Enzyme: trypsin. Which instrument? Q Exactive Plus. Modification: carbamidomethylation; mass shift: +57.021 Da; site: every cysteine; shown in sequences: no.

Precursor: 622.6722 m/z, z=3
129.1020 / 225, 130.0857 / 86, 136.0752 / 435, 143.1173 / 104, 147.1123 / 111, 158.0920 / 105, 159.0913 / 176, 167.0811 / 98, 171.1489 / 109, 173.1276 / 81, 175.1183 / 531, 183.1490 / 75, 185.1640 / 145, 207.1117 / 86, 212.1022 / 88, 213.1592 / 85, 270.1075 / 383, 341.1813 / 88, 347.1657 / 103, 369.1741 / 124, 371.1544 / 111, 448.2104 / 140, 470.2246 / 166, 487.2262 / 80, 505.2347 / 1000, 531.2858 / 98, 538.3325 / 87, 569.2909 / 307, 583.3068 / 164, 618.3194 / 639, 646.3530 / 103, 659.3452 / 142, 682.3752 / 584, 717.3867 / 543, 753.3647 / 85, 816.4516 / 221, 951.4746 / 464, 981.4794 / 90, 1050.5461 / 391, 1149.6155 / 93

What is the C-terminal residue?
R, arginine.

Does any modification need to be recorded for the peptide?
No reportable modification.

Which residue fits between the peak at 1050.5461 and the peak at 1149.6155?
gap=99.0694; residue=valine (V); residue mass=99.0684

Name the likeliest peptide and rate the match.
IPASDVVPGDVVVLGTGDR
Conf.: very strong

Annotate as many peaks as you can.
mz,ion
158.0920,y1-NH3
175.1183,y1
183.1490,a2
185.1640,int VL-CO
213.1592,int VL
270.1075,int PGD
347.1657,y3
369.1741,int VPGD
371.1544,int PASD
448.2104,y4
470.2246,int PASDV
487.2262,y5-H2O
505.2347,y5
569.2909,int PASDVV
583.3068,b6
618.3194,y6
682.3752,b7
717.3867,y7
816.4516,y8
951.4746,b10
1050.5461,b11
1149.6155,b12

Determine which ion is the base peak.
m/z 505.2347 is identified as y5, representing the last 5 residues (GTGDR), charge 1+.

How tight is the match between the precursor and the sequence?
The calculated m/z comes out at 622.6704, for an error of +2.9 ppm.

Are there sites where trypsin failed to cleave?
Zero.

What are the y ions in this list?
y1, y3, y4, y5, y6, y7 and y8.